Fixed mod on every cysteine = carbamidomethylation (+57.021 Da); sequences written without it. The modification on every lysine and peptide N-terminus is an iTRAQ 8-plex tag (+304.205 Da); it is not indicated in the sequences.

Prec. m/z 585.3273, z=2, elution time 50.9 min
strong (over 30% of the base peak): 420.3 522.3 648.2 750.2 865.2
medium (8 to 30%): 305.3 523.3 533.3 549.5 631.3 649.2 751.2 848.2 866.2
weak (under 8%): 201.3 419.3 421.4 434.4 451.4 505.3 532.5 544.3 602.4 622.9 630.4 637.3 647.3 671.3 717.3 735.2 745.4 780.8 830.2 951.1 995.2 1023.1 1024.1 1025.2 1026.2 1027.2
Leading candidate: DLDSIFR
Confidence: 0.99
Modifications: only the fixed ones | Calculated mass: 1168.6395 Da | Error: +0.5 ppm | Bonds covered: 5 of 6 | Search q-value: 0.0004 | Observed mass: 1168.640 Da | Order not fixed by the main ion series: F6-R7
Annotated peaks:
- 420.3: b1
- 421.4: b1 M+1
- 522.3: y4
- 523.3: y4 M+1
- 533.3: b2
- 630.4: b3-H2O
- 637.3: y5
- 648.2: b3
- 649.2: b3 M+1
- 717.3: b4-H2O
- 735.2: b4
- 750.2: y6
- 751.2: y6 M+1
- 830.2: b5-H2O
- 848.2: b5

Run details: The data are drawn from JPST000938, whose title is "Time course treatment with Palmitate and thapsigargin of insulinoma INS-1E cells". The sample originates from Rattus rattus. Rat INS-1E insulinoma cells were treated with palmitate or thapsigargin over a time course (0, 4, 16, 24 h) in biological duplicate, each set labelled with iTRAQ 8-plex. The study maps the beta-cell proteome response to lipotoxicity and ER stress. The digestion used trypsin. MS2 spectra: CID, acquired on LTQ Orbitrap Velos. MS2 resolution: low (0.5 m/z tolerance).